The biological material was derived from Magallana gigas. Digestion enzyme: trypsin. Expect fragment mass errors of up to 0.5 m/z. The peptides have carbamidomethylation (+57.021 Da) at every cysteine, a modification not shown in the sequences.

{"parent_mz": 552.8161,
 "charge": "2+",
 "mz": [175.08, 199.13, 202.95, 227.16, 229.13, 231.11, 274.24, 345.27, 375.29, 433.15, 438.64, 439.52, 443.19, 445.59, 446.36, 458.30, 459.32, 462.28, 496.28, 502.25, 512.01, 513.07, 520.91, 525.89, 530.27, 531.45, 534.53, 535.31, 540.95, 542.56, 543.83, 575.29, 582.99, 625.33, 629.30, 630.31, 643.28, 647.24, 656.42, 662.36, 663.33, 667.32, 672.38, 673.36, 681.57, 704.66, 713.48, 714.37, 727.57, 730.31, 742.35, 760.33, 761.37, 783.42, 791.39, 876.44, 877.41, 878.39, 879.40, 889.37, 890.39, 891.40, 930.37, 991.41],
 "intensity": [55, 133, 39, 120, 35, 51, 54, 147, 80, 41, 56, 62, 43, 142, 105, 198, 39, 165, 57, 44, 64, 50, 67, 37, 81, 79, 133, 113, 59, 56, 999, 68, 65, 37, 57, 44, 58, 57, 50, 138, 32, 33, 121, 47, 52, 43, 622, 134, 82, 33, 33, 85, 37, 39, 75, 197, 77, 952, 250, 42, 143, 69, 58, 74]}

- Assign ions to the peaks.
  175.08 y1; 375.29 y3; 462.28 y4; 575.29 y5; 662.36 y6; 791.39 y7; 878.39 y8; 496.28 y9(2+); 227.16 b2; 443.19 b4; 530.27 b5; 643.28 b6; 730.31 b7; 625.33 b6-H2O; 199.13 a2; 502.25 a5; 543.83 prec-H2O(2+); 663.33 y6 isotope; 879.40 y8 isotope

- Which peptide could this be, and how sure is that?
  LISESISSLR (confidence 99%)

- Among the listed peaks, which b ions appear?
  b2, b4, b5, b6 and b7.